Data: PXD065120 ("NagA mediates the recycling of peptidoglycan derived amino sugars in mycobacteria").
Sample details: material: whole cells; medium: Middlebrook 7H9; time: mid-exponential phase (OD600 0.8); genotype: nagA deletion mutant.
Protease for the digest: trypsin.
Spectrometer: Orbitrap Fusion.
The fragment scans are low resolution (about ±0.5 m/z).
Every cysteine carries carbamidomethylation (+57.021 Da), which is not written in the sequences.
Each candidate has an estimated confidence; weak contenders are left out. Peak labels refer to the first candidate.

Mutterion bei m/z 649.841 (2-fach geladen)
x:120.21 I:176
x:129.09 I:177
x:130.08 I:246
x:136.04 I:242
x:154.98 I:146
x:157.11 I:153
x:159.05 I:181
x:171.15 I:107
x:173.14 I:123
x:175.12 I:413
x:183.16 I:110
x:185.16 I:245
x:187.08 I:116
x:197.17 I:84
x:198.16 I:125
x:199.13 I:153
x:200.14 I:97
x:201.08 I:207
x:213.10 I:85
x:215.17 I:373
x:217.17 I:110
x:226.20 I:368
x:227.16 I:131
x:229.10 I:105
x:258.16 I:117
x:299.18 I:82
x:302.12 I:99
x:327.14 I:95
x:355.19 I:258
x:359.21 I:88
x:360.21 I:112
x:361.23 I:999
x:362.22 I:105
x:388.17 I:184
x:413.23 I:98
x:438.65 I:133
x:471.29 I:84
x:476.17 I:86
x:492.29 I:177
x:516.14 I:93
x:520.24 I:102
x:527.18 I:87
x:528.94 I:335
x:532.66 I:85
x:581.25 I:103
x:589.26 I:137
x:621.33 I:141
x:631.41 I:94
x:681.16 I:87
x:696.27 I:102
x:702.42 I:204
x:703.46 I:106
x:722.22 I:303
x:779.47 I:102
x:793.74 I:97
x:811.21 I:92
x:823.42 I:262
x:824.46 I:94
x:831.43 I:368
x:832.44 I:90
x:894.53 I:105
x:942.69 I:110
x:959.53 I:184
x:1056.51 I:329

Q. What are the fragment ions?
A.
mz,ion
175.12,y_1 +R
361.23,y_2 +W
476.17,y_3 +D
589.26,y_4 +I
702.42,y_5 +L
831.43,y_6 +E
959.53,y_7 +Q
1056.51,y_8 +P
528.94,y_8^2+
823.42,b_7
157.11,y_1-H2O
215.17,a_2
159.05,imm W
362.22,y_2 iso1
703.46,y_5 iso1
824.46,b_7 iso1
832.44,y_6 iso1

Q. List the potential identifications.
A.
#1 EIPQELIDWR (confident, 99%)

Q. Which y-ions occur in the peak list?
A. y1, y2, y3, y4, y5, y6, y7 and y8.

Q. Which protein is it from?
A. ATP-dependent DNA helicase (pcrA, A0R3N3), residues 678 to 687.